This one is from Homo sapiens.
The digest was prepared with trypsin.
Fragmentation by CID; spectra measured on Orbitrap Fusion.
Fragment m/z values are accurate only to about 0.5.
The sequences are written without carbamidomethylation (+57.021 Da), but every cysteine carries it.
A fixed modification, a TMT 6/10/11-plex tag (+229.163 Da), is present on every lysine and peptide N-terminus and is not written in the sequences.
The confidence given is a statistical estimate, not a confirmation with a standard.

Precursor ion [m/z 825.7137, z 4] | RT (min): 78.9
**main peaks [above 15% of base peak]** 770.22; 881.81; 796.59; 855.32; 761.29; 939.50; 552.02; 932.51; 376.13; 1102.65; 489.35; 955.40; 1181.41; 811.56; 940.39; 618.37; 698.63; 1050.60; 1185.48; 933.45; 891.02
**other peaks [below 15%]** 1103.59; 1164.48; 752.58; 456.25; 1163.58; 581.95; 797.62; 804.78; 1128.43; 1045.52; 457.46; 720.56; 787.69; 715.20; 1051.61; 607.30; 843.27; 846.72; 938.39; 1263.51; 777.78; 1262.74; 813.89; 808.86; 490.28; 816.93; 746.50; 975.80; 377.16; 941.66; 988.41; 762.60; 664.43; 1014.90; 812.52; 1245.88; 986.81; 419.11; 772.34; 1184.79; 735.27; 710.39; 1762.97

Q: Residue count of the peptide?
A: 25 amino acid residues.

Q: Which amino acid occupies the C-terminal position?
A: Lysine, i.e. K.

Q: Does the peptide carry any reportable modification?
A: Modifications to report: none.

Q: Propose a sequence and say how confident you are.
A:
#1 LLNQLQYCEEAGIPLVAIIGEQELK: 99%

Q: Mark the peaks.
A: [(770.22, "y12++"), (881.81, "b13++"), (796.59, "b11++"), (855.32, "y14++"), (939.50, "b6"), (552.02, "b7++"), (932.51, "y6"), (376.13, "y1"), (1102.65, "b7"), (489.35, "y2"), (955.40, "y16++"), (1181.41, "y19++"), (811.56, "b5"), (940.39, "b6 13C"), (618.37, "y3"), (933.45, "y6 13C"), (891.02, "y15++"), (1103.59, "b7 13C"), (456.25, "b2"), (1128.43, "b18++"), (1045.52, "y7"), (1262.74, "b8"), (490.28, "y2 13C"), (746.50, "y4"), (377.16, "y1 13C"), (812.52, "b5 13C"), (986.81, "b15++"), (1184.79, "b19++"), (1762.97, "y15-NH3")]

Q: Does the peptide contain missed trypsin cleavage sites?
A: None.

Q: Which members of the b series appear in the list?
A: b2, b5, b6, b7, b8, b11, b13, b15, b18 and b19.